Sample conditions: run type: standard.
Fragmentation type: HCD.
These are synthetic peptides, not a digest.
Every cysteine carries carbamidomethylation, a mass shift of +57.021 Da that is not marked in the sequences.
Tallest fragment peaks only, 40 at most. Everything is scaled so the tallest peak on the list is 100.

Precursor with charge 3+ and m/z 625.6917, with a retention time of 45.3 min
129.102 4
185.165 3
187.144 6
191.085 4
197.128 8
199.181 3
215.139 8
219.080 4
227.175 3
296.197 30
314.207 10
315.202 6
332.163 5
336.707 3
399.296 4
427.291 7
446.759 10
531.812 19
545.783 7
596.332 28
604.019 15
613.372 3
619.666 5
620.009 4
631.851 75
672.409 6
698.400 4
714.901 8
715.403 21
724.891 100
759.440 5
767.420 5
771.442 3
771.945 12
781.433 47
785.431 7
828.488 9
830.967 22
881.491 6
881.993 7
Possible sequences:
1. LTVLWAEGLPGPPRNVR (high)
Modifications: none
Theoretical neutral mass: 1874.0527 Da
Backbone bonds with an ion: 8 of 16
Measured neutral mass: 1874.053 Da
Residues the ladder does not order: G8-L9, P10-R17
Fragment ions:
- y8++, 446.76
- y10++, 531.81
- y11++, 596.33
- y12++, 631.85
- y13++, 724.89
- y14++, 781.43
- y15++, 830.97
- y16++, 881.49
- b2+, 215.14
- b3+, 314.21
- b4+, 427.29
- b5+, 613.37
- b2-H2O+, 197.13
- b3-H2O+, 296.20
- a2+, 187.14
- a4+, 399.30
- prec-NH3+++, 620.01
- y16++ isotope, 881.99